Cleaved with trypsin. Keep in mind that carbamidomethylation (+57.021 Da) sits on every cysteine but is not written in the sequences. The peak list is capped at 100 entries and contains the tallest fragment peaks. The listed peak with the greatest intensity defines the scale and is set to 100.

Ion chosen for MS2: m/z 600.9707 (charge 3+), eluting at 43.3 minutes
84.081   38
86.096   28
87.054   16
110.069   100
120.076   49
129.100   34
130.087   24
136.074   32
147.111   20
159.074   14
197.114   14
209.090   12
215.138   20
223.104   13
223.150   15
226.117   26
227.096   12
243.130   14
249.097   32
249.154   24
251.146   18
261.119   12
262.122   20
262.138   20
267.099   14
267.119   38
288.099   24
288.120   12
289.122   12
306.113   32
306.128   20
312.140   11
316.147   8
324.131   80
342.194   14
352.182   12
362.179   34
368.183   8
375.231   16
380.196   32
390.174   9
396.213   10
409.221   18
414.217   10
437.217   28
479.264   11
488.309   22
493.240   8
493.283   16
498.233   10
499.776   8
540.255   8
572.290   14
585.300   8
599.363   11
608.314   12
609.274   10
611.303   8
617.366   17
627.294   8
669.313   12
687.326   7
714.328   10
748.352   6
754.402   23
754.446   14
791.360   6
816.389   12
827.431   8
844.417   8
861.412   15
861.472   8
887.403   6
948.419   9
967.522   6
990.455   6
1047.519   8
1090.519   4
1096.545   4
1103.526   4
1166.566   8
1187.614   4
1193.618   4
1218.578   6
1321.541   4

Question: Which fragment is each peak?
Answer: y(1)+ at 147.111; y(2)+ at 262.138; y(3)+ at 375.231; y(4)+ at 488.309; y(5)+ at 617.366; y(6)+ at 754.402; y(8)+ at 967.522; b(3)+ at 324.131; b(4)+ at 437.217; b(6)+ at 687.326; b(8)+ at 948.419; b(9)+ at 1047.519; y(1)-H2O+ at 129.100; y(1)-NH3+ at 130.087; y(5)-H2O+ at 599.363; y(9)-H2O+ at 1096.545; b(3)-H2O+ at 306.113; b(6)-H2O+ at 669.313; b(7)-H2O+ at 816.389; b(10)-H2O+ at 1166.566; a(2)+ at 159.074; a(4)+ at 409.221; internal EHL-H2O at 362.179; internal EHL at 380.196; internal HLY at 414.217; internal VHEL at 479.264; internal HELL at 493.283; Imm-K-NH3 at 84.081; Imm-L/I at 86.096; Imm-N at 87.054; Imm-H at 110.069; Imm-Y at 136.074

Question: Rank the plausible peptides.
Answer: {"GEHLYSFNVHELLDK": "near certain"}

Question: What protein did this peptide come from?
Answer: Fumarate reductase flavoprotein subunit (EGM89_03700, A0AB74KN84, Helicobacter pylori), residues 689 to 703; it is shared, with other genes numbering 1.